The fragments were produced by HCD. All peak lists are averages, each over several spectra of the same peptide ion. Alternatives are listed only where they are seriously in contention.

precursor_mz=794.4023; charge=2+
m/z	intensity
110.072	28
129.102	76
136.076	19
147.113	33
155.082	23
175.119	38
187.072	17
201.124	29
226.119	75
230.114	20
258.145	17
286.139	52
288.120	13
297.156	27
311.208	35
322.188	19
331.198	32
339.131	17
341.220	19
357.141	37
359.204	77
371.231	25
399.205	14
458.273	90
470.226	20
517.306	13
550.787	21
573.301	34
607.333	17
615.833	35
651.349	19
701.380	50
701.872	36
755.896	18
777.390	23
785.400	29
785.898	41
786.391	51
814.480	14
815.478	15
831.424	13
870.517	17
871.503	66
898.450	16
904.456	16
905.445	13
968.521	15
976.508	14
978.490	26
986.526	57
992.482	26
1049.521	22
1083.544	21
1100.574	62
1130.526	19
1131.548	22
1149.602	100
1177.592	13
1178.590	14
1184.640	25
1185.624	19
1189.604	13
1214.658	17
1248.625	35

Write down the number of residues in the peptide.
It contains 15 residues.

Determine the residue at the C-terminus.
R (arginine).

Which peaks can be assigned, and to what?
mz,ion
175.119,y1
359.204,y3
458.273,y4
573.301,y5
814.480,y7
871.503,y8
986.526,y9
1100.574,y10
550.787,y10^2+
607.333,y11^2+
187.072,b2
288.120,b3
1130.526,b11
968.521,y9-H2O
1083.544,y10-NH3
357.141,b4-H2O
470.226,b5-H2O
785.400,p-H2O^2+
785.898,p-NH3^2+
286.139,N(deam)GL internal
786.391,p-NH3^2+ isotope
815.478,y7 isotope
1131.548,b11 isotope

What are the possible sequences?
ADTSLNN(deam)GLKDVPSR [99%]

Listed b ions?
b2, b3 and b11.

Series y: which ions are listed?
y1, y3, y4, y5, y7, y8, y9, y10 and y11.

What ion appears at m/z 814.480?
m/z 814.480 is due to y7, that is, the last 7 residues (LKDVPSR), charge 1+.